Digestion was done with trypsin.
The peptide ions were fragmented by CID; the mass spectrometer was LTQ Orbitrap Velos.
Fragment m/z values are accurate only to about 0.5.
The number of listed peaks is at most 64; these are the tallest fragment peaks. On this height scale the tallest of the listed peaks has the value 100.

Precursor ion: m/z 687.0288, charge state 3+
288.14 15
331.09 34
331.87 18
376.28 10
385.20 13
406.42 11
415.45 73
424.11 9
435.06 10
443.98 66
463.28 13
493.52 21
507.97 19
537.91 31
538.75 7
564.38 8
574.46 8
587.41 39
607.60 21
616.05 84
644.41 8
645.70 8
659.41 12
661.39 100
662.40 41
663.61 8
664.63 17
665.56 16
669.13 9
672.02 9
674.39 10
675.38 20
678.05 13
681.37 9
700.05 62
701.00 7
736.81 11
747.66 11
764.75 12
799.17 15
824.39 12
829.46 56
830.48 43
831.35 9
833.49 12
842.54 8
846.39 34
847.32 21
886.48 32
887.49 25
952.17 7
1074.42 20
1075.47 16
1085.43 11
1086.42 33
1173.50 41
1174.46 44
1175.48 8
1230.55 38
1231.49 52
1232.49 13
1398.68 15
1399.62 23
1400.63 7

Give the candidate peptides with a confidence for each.
[+229.1629]-MADEAVC[+125.0477]VGPAPTSK[+229.1629]
ID confidence: high, 99%

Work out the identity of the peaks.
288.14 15 ?
331.09 34 y4^2+
331.87 18 ?
376.28 10 y1
385.20 13 ?
406.42 11 ?
415.45 73 y6^2+
424.11 9 ?
435.06 10 ?
443.98 66 y7^2+
463.28 13 y2
493.52 21 y8^2+
507.97 19 ?
537.91 31 b7^2+
538.75 7 ?
564.38 8 y3
574.46 8 ?
587.41 39 b8^2+
607.60 21 y9^2+
616.05 84 b9^2+
644.41 8 y4-NH3
645.70 8 ?
659.41 12 ?
661.39 100 y4
662.40 41 y4 M+1
663.61 8 ?
664.63 17 b10^2+
665.56 16 ?
669.13 9 ?
672.02 9 ?
674.39 10 ?
675.38 20 ?
678.05 13 ?
681.37 9 prec-H2O^3+
700.05 62 b11^2+
701.00 7 ?
736.81 11 ?
747.66 11 ?
764.75 12 ?
799.17 15 b13^2+
824.39 12 ?
829.46 56 y6
830.48 43 ?
831.35 9 ?
833.49 12 b14-H2O^2+
842.54 8 b14^2+
846.39 34 b6
847.32 21 b6 M+1
886.48 32 y7
887.49 25 ?
952.17 7 ?
1074.42 20 b7
1075.47 16 b7 M+1
1085.43 11 ?
1086.42 33 ?
1173.50 41 b8
1174.46 44 ?
1175.48 8 ?
1230.55 38 b9
1231.49 52 ?
1232.49 13 ?
1398.68 15 b11
1399.62 23 ?
1400.63 7 ?